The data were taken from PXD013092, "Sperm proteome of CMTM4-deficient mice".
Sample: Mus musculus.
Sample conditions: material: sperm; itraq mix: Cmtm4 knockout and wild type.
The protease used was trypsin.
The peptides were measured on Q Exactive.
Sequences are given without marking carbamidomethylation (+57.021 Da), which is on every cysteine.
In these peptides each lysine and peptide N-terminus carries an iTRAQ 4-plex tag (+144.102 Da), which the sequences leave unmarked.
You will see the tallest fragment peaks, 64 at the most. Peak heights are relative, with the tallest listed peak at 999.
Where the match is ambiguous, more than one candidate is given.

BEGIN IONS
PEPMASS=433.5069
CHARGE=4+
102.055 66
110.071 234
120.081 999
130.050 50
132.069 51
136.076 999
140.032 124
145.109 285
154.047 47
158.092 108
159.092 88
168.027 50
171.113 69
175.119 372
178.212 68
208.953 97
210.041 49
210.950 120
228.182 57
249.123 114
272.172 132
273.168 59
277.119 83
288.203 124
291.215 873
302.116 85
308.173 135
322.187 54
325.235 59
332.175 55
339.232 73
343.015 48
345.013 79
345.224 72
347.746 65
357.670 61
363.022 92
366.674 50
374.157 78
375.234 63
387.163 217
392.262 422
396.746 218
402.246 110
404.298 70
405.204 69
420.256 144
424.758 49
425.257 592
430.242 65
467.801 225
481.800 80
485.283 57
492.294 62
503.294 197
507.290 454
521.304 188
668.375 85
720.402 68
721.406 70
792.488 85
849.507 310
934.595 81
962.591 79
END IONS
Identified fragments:
291.215: y1
420.256: y2
507.290: y3
339.232: b3++
792.488: b4
396.746: b4++
849.507: b5
425.257: b5++
962.591: b6
481.800: b6++
402.246: y2-H2O
934.595: a6
171.113: internal GI
102.055: imm(E)
120.081: imm(F)
136.076: imm(Y)
145.109: whole tag
Peptide candidates:
* KFLDGIYVSEK, probability 99%
Mods: only the fixed ones | Chemical formula: C73[13C]9H131N16[15N]3O21 | Share of listed intensity explained: 53% | Order taken from the database: K1-L3, Y7-V8